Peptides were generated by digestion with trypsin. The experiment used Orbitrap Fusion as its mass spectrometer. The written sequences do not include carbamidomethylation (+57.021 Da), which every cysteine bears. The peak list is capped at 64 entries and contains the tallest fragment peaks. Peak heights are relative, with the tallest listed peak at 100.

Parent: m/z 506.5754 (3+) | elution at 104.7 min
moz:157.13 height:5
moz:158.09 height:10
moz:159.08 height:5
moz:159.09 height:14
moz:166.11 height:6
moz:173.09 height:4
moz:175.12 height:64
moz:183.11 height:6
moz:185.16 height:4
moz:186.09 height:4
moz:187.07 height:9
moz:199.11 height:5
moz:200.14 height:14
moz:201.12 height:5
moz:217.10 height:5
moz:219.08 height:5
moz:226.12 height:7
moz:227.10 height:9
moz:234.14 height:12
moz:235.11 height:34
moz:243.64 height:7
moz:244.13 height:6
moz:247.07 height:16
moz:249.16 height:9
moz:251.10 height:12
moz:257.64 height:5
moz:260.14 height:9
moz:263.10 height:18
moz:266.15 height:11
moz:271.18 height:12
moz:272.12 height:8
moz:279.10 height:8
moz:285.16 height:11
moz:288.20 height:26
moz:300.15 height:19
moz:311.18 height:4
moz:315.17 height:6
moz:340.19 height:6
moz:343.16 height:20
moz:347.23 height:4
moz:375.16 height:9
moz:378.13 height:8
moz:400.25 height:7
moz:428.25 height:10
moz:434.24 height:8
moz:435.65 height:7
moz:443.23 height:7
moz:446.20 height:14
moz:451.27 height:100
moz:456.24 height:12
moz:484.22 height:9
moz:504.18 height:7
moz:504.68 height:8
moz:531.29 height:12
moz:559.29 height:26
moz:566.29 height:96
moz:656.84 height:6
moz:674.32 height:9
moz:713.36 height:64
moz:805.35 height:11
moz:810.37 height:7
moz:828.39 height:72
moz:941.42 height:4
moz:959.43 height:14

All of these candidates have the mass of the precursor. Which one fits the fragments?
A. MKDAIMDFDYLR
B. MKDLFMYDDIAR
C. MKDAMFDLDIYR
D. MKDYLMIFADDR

The answer is A. b and y ions matched: 11 for A, 3 for B, 6 for C and 3 for D.

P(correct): 0.99
Ion assignments: 451.27 = y3; 566.29 = y4; 828.39 = y6; 175.12 = y1; 713.36 = y5; 235.11 = DF-CO internal; 559.29 = b5; 288.20 = y2; 300.15 = DAI internal; 263.10 = DF internal; 247.07 = MD internal; 446.20 = b4; 959.43 = y7; 271.18 = y2-NH3; 531.29 = a5; 251.10 = DY-CO internal; 805.35 = b7; 158.09 = y1-NH3; 428.25 = KDAI internal; 260.14 = b2; 187.07 = DA internal; 378.13 = DFD internal; 279.10 = DY internal; 434.24 = y3-NH3; 315.17 = KDA internal; 244.13 = KD internal; 159.08 = DA-CO internal; 219.08 = MD-CO internal; 941.42 = y7-H2O